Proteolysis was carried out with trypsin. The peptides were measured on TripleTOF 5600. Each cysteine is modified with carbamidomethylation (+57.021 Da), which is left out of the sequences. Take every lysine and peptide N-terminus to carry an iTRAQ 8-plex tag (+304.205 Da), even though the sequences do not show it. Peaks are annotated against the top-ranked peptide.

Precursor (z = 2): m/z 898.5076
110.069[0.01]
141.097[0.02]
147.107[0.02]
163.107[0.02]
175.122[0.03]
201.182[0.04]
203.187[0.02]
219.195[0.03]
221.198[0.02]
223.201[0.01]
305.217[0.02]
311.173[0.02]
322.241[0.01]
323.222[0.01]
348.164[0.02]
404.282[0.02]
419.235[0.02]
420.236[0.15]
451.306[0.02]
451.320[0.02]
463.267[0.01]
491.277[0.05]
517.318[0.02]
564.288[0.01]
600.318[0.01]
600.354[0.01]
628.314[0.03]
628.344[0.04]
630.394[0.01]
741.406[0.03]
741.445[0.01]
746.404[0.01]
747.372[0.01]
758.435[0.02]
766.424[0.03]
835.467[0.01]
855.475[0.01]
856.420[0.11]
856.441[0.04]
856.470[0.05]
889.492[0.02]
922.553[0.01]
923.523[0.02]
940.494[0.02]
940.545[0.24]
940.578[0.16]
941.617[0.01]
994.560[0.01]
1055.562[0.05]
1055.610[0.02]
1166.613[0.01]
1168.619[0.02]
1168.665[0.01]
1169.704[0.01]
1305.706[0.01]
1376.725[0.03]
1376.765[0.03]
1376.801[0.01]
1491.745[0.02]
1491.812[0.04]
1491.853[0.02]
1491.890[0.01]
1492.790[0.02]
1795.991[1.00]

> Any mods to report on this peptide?
No modification to report.

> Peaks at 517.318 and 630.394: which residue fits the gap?
The gap amounts to 113.076; the matching residue is leucine or isoleucine (L/I) at residue mass 113.084.

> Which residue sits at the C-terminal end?
Arginine [R].

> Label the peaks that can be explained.
175.122 is y1 +R, 517.318 is y4 +QLT, 630.394 is y5 +L, 940.545 is y8 +PNV, 1168.665 is y10 +ID, 1305.706 is y11 +H, 1376.765 is y12 +A, 420.236 is b1 +D, 491.277 is b2 +A, 628.344 is b3 +H, 741.406 is b4 +I, 856.441 is b5 +D, 1166.613 is b8 +PNV, 922.553 is y8-H2O, 923.523 is y8-NH3, 889.492 is parent-H2O 2+, 1795.991 is parent, 311.173 is int(PNV), 110.069 is imm. H

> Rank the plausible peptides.
DAHIDPNVLQLTR
P(correct): 99%